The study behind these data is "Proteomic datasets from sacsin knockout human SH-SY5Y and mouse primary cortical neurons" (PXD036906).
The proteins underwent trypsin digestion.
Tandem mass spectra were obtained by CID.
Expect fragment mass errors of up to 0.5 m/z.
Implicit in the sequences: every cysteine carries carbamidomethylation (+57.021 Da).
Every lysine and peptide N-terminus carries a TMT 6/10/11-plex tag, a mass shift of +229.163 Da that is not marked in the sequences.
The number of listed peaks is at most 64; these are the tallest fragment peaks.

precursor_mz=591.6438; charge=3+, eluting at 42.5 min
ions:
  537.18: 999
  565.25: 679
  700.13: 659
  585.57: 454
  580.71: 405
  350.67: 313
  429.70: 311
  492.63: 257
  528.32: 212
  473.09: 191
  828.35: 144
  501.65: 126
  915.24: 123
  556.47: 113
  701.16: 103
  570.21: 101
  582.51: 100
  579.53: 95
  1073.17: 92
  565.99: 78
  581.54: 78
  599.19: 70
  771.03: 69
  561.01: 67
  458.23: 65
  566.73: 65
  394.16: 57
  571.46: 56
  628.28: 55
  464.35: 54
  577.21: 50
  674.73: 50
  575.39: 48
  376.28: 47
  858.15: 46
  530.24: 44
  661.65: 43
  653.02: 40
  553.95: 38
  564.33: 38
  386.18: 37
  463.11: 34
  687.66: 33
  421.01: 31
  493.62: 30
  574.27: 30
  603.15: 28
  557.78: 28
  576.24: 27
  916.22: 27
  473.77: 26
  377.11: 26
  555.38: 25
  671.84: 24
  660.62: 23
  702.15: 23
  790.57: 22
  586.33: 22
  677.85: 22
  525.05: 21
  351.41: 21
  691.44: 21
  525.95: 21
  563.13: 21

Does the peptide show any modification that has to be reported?
Negative.

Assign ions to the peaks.
537.18 = b9(2+); 700.13 = y6; 350.67 = y6(2+); 492.63 = b8-H2O(2+); 528.32 = b9-H2O(2+); 473.09 = b7(2+); 828.35 = y8; 501.65 = b8(2+); 915.24 = y9; 701.16 = y6 13C; 1073.17 = b9; 458.23 = y9(2+); 858.15 = b6; 386.18 = y7(2+); 603.15 = y5; 916.22 = y9 13C

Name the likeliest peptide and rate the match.
ISDQNASGAPPMTVR
Assignment confidence: almost certain, 99%

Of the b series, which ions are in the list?
b6, b7, b8 and b9.

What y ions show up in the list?
y5, y6, y7, y8 and y9.